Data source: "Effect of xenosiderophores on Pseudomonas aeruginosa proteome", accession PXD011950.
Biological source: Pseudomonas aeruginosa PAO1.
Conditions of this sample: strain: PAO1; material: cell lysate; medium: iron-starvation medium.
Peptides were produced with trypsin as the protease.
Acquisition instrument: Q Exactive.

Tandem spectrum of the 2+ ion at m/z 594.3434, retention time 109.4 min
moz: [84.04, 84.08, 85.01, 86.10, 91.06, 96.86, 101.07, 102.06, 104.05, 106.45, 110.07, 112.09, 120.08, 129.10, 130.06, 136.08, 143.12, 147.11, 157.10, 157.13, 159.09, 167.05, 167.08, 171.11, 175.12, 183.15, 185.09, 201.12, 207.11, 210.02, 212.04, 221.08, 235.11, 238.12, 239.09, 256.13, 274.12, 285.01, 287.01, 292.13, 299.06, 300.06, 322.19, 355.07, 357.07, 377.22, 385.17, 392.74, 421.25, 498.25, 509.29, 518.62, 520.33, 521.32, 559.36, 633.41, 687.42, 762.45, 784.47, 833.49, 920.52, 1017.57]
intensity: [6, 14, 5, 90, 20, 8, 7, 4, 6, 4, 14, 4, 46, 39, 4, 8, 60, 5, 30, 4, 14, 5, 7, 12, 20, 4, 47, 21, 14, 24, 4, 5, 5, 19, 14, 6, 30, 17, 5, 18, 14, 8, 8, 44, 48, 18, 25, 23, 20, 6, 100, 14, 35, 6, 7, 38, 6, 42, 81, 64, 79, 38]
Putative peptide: GLPSAELVVFR [0.99]
PTMs: none; Molecular formula: C55H90N14O15; Calculated mass: 1186.6710 Da; Precursor error: +1.0 ppm; Explained intensity: 56%; From protein: YbaK/aminoacyl-tRNA synthetase-associated domain-containing protein (PA2301, Q9I1H4); Residues: 31-41; Precursor neutral mass: 1186.672 Da; Residues the ladder does not order: G1-L2
Fragment ions:
  175.12 y(1)
  322.19 y(2)
  421.25 y(3)
  520.33 y(4)
  633.41 y(5)
  762.45 y(6)
  833.49 y(7)
  920.52 y(8)
  1017.57 y(9)
  509.29 y(9)²⁺
  171.11 b(2)
  143.12 a(2)
  157.10 internal PS-CO
  167.08 internal PS-H2O
  185.09 internal PS
  238.12 internal PSA-H2O
  256.13 internal PSA
  498.25 internal PSAEL
  84.04 E-H2O immonium
  86.10 L/I immonium
  102.06 E immonium
  112.09 R-NH3 immonium
  120.08 F immonium